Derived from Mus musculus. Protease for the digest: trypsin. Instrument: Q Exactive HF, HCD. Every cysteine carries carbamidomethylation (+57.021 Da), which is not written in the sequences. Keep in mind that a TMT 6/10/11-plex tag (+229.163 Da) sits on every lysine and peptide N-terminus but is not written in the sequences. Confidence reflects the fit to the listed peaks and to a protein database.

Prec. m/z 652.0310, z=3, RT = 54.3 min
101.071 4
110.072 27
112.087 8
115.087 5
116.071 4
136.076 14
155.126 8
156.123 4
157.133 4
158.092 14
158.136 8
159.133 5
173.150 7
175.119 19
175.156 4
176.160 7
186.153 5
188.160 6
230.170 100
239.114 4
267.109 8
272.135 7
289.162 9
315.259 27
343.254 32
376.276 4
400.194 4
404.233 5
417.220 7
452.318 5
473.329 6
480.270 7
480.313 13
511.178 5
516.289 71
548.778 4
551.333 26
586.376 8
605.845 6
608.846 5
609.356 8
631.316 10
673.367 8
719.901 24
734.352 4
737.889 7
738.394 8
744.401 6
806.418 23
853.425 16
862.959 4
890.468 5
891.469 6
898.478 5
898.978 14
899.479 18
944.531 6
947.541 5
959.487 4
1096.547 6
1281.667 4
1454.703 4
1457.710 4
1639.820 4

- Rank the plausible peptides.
  IHEEDKIDVQGGR
Estimated confidence: 0.99

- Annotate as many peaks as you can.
  intact tag 230.170; y5 516.289; b1 343.254; a1 315.259; imm(H) 110.072; y8(2+) 551.333; b8(2+) 719.901; y12(2+) 806.418; y1 175.119; b5 853.425; y1-17 158.092; b2 480.313; y6 631.316; y3 289.162; b4 738.394; imm(R-17) 112.087; b3 609.356; internal DKI 586.376; internal HE 267.109; y10(2+) 673.367; y11(2+) 737.889; y4 417.220; y3-17 272.135; y7 744.401; b6(2+) 605.845; internal HEED 511.178; y9(2+) 608.846; a2 452.318; imm(Q) 101.071; y4-17 400.194; internal HE-28 239.114

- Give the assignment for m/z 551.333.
  That peak, m/z 551.333, is y8(2+): the last 8 residues (KIDVQGGR), charge 2+.

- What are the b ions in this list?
  b1, b2, b3, b4, b5, b6 and b8.

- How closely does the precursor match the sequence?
  Theoretical m/z = 652.0301, thus error = +1.3 ppm.